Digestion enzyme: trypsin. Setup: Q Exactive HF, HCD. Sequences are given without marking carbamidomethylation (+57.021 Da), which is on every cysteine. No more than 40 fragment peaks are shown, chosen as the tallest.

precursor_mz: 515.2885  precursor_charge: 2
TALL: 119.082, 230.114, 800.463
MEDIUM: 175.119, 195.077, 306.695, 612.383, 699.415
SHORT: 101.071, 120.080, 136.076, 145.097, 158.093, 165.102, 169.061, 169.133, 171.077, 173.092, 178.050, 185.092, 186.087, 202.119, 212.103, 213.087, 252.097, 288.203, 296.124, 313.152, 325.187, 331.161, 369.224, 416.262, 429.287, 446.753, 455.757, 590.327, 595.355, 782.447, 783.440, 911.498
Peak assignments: y7 800.463; b2 230.114; y5 612.383; y6 699.415; y1 175.119; y5²⁺ 306.695; y3 416.262; a2 202.119; y8-NH3 911.498; PVQ internal 325.187; b2-H2O 212.103; b2-NH3 213.087; imm(Q) 101.071; b3 331.161; y2 288.203; b3-H2O 313.152; y8-H2O²⁺ 455.757; y7-H2O 782.447; y7-NH3 783.440; y5-NH3 595.355; y1-NH3 158.093; SP internal 185.092
Suggested sequence: TQTSPVQIR, 99%
Mods: none; Formula: C43H76N14O15; Monoisotopic mass: 1028.5615 Da; Intensity explained: 70%; Cleavages seen: 6 of 8; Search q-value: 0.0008; Measured neutral mass: 1028.562 Da; Order taken from the database: T1-Q2, P5-V6